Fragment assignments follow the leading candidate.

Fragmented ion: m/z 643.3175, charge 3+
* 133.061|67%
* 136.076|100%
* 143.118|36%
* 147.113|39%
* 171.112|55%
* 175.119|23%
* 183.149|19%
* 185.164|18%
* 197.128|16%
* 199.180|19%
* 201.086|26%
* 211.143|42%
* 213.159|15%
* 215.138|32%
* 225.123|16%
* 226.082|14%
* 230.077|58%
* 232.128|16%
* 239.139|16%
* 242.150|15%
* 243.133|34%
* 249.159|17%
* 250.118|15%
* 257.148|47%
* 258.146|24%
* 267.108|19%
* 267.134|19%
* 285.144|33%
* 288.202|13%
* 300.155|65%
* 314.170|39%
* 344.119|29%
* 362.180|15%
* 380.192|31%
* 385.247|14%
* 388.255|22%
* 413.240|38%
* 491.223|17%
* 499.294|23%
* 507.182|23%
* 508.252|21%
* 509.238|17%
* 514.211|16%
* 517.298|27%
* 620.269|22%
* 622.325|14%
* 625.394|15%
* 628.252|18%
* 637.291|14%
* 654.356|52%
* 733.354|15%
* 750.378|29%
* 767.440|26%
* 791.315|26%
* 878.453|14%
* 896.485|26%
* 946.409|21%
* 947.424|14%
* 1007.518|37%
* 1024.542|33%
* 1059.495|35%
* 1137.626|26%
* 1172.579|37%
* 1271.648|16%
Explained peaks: 147.113 (y1 +K), 388.255 (y3 +LQ), 517.298 (y4 +E), 654.356 (y5 +H), 767.440 (y6 +I), 896.485 (y7 +E), 1024.542 (y8 +Q), 1137.626 (y9 +I), 285.144 (b2 +(+42.01)-IE), 514.211 (b4 +ND), 628.252 (b5 +N), 791.315 (b6 +Y), 258.146 (y2-NH3), 1007.518 (y8-NH3), 267.134 (b2-H2O), 257.148 (a2), 344.119 (NDN internal), 362.180 (EIH-H2O internal), 380.192 (EIH internal), 507.182 (NDNY internal), 508.252 (QEIH internal), 509.238 (EIHE internal), 136.076 (immonium Y)
Leading candidate: (+42.01)-IENDNYIQEIHELQK (85%)
Modified residues: acetylation on the N-terminus
Elemental formula: C84H130N22O30
Precursor mass error: -0.9 ppm
Matched intensity: 40%
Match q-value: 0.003
Protein: Protein SSD1 (SSD1, P24276)
Protein positions: 1208-1222
Precursor neutral mass: 1926.931 Da
Residues whose order the peaks leave open: I1-E2, N3-D4, L13-Q14

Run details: The sample originates from Saccharomyces cerevisiae. The study maps sites on the H3K79 methyltransferase Dot1p that are phosphorylated by the MAP kinase Hog1p, using in vitro kinase assays with dead-kinase controls (Hog1p-K52R, Hog1p-D144A) to rule out co-purified kinases. This entry holds one run: Dot1p purified from a yeast hog1 slt2 double-knockout strain. Recorded for this sample: material: purified Dot1p protein (gel band). The digesting enzyme was trypsin. MS/MS acquired on Q Exactive HF.